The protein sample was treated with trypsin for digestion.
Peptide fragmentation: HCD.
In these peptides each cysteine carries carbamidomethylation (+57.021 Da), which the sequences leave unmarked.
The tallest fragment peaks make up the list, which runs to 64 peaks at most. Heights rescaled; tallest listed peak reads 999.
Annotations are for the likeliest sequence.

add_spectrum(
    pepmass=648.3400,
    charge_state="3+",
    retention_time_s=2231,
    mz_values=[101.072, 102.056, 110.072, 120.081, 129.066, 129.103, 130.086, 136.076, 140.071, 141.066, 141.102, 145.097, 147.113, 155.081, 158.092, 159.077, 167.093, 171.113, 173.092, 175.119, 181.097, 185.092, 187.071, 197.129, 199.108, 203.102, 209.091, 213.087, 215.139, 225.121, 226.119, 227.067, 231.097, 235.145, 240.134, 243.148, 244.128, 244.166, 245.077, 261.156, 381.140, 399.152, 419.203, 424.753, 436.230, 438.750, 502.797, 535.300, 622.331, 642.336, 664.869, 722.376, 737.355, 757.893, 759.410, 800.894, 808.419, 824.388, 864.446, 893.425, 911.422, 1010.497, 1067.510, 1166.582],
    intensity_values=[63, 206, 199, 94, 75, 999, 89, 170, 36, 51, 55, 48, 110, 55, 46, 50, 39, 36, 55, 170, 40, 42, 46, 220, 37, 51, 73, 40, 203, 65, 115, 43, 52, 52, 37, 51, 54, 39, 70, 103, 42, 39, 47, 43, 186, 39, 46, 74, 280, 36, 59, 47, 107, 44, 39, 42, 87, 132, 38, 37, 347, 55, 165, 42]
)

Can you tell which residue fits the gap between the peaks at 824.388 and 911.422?
The match is serine (S): gap 87.034, residue mass 87.032.

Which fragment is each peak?
175.12 y1; 436.23 y4; 535.30 y5; 622.33 y6; 737.36 y7; 824.39 y8; 911.42 y9; 1010.50 y10; 1067.51 y11; 1166.58 y12; 243.15 b2; 438.75 b7 2+; 158.09 y1-NH3; 419.20 y4-NH3; 226.12 b2-NH3; 759.41 b6-H2O; 642.34 parent-H2O 3+; 244.13 internal-GVS; 120.08 immonium F; 136.08 immonium Y

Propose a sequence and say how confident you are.
KNKDKYVGVSSDSVGGFR
Posterior probability: 99%

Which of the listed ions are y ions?
y1, y4, y5, y6, y7, y8, y9, y10, y11 and y12.

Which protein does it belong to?
Clathrin interactor 1 (CLINT1, Q14677), residues 154 to 171.

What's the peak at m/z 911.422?
The peak at m/z 911.422 is the ion y9, which here means the last 9 residues (SSDSVGGFR), charge 1+.

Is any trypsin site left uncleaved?
The missed-cleavage count is 3, with no cut after K1, K3 and K5.